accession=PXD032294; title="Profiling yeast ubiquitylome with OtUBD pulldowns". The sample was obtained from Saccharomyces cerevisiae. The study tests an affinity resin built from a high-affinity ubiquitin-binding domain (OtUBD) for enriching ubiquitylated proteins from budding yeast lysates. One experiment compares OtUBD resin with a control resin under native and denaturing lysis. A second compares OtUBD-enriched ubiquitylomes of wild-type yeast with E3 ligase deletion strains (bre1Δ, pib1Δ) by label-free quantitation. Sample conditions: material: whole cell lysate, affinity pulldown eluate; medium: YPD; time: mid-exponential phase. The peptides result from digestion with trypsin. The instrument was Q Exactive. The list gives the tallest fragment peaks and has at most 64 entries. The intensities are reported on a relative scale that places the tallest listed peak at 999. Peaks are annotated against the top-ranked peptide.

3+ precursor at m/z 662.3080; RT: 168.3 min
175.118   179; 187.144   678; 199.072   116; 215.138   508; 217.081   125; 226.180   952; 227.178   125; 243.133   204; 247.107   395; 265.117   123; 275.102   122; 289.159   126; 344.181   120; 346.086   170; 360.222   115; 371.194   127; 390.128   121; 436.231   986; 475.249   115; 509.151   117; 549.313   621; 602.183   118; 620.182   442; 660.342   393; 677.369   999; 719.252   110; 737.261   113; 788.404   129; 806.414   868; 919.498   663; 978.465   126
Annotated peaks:
175.118	y1
199.072	SE-H2O internal
215.138	EI-CO internal
217.081	SE internal
243.133	EI internal
265.117	a2
275.102	b2-H2O
289.159	y2
346.086	DDD internal
371.194	LEQ internal
390.128	b3-H2O
436.231	y3
509.151	YDDD internal
549.313	y4
620.182	b5-H2O
660.342	y5-NH3
677.369	y5
719.252	b6-H2O
737.261	b6
788.404	y6-H2O
806.414	y6
919.498	y7
Sequence: EYDDDVSEILEQLFNR
Confidence: almost certain, 99%
Modifications: none
Monoisotopic mass: 1983.9062 Da
Matched intensity: 73%
Bond coverage: 8 of 15
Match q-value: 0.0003
Protein: Glycogen debranching enzyme (GDB1, Q06625)
Organism: Saccharomyces cerevisiae
Precursor neutral mass: 1983.902 Da
Stretches of unproven order: E1-V6, S7-I9